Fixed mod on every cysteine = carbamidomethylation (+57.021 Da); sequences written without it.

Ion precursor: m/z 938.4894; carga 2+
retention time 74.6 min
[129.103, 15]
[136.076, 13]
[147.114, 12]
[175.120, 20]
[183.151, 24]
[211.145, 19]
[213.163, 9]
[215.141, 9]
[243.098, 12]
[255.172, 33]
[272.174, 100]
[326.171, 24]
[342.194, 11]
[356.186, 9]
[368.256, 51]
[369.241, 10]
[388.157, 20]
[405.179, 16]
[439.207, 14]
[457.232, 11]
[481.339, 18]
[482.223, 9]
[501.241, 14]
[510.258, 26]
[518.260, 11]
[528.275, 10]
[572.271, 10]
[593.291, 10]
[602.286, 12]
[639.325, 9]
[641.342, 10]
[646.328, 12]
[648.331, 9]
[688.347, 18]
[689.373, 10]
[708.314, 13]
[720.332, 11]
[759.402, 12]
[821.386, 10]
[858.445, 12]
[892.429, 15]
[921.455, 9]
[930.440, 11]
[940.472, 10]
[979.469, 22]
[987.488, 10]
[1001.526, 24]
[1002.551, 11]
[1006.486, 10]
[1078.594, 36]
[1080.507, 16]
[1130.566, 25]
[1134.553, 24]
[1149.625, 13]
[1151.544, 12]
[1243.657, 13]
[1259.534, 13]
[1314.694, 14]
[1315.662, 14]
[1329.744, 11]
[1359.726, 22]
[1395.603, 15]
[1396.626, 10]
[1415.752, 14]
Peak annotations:
y(1)	147.114
y(6)	708.314
y(7)	821.386
y(8)	892.429
y(9)	979.469
y(10)	1080.507
y(11)	1151.544
y(13)	1395.603
b(2)	255.172
b(3)	368.256
b(4)	481.339
y(1)-H2O	129.103
Match: (fo)-ILLLDEATSALDTESEK
ID confidence: 90%
Modified residues: formylation on the N-terminus | Molecular formula: C80H134N18O33 | Calculated monoisotopic mass: 1874.9361 Da | Share of listed intensity explained: 22% | Backbone bonds with an ion: 10 of 16 | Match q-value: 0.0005 | Neutral mass: 1874.964 Da

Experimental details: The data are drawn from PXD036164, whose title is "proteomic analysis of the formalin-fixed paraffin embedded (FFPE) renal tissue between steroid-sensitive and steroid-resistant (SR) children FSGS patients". The biological source of the sample is Homo sapiens. The sample: material: kidney biopsy, formalin-fixed paraffin-embedded; clinical group: focal segmental glomerulosclerosis (children). Protease: trypsin. The fragmentation method was HCD, and the measurements were made on Q Exactive HF.